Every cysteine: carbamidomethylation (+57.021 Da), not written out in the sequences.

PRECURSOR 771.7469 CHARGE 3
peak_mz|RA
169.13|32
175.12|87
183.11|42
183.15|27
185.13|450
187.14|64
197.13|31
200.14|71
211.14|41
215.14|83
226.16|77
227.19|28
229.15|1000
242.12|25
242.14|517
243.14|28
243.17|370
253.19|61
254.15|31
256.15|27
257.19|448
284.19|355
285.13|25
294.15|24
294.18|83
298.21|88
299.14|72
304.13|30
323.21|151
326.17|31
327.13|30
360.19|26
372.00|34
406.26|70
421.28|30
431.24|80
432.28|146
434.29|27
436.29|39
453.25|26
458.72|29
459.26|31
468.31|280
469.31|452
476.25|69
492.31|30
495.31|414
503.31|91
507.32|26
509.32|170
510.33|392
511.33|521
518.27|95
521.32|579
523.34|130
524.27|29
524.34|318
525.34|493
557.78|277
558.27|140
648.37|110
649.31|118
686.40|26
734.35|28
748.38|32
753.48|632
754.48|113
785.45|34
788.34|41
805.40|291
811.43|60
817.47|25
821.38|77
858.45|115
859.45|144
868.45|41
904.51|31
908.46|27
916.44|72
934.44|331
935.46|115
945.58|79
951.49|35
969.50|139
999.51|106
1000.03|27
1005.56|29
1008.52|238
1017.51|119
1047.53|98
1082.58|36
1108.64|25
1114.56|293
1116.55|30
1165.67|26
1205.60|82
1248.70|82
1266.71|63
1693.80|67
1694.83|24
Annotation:
185.13,b2
934.44,y8
805.40,y7
1008.52,y18 2+
649.31,y5
999.51,y18-H2O 2+
1047.53,y9
518.27,y4
298.21,b3
294.18,y2
1205.60,y11
1248.70,b12-H2O
431.24,y3
945.58,b9
916.44,y8-H2O
1693.80,y15
1266.71,b12
951.49,y17-NH3 2+
748.38,y6
492.31,b5
458.72,y8-H2O 2+
524.27,y9 2+
1165.67,b11
1108.64,b10
Candidate: IALPPKPEVYGTIEGVMSHFK
Confidence: near certain, 99%
PTMs: none | Molecular formula: C108H169N25O29S | Calculated mass: 2312.2239 Da | Precursor error: -2.2 ppm | Bonds covered: 15 of 20 | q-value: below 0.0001 | Protein match: NADH-quinone oxidoreductase subunit D (nuoD, Q1D8S7) | Protein positions: 315-335 | Residues the ladder does not order: I1-A2, P7-V9, F20-K21

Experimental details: Derived from Myxococcus xanthus DK 1622. Sample details: strain: DK1622 derivative. Protease used: trypsin. MS used: Q Exactive.